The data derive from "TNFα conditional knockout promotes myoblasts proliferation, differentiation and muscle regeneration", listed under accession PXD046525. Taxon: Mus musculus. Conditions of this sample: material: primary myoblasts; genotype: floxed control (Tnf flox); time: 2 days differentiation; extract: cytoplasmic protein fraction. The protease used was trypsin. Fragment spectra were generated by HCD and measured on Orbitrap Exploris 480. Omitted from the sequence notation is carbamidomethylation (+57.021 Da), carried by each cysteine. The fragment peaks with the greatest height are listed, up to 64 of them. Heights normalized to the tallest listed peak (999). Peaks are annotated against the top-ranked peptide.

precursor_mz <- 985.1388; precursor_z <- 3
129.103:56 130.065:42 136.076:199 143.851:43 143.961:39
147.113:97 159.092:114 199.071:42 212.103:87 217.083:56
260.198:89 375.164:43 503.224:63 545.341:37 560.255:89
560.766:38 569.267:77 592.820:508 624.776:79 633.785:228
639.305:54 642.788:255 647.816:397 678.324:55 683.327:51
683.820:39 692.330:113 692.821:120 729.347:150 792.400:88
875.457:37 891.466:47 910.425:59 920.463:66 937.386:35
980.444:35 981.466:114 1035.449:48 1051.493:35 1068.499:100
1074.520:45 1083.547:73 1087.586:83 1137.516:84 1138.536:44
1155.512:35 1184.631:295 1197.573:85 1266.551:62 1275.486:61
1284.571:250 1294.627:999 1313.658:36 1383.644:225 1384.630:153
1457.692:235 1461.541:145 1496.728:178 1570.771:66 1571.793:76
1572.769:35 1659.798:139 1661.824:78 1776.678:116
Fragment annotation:
- 129.10: y1-H2O
- 136.08: immonium Y
- 147.11: y1
- 159.09: immonium W
- 199.07: int. TD-H2O
- 212.10: int. PN
- 217.08: int. TD
- 260.20: y2
- 375.16: int. YPN
- 503.22: int. PNYQ
- 545.34: y4
- 569.27: b12-H2O^2
- 633.79: b13-H2O^2
- 639.31: y10-NH3^2
- 642.79: b13^2
- 647.82: y10^2
- 683.33: b14-H2O^2
- 692.33: b14^2
- 729.35: y11^2
- 792.40: y6
- 910.43: b9
- 920.46: y7
- 981.47: b10
- 1068.50: b11
- 1137.52: b12-H2O
- 1197.57: y9
- 1266.55: b13-H2O
- 1284.57: b13
- 1294.63: y10
- 1383.64: b14
- 1457.69: y11
- 1496.73: b15
- 1570.77: y12
- 1659.80: b16
Top candidate: GSAVIHTDEASSEVLYPNYQSCWVLK - confident
Modified residues: only the fixed ones | Theoretical neutral mass: 2952.3964 Da | Precursor error: -0.6 ppm | Bonds covered: 13 of 25 | Organism: Mus musculus | Measured neutral mass: 2952.395 Da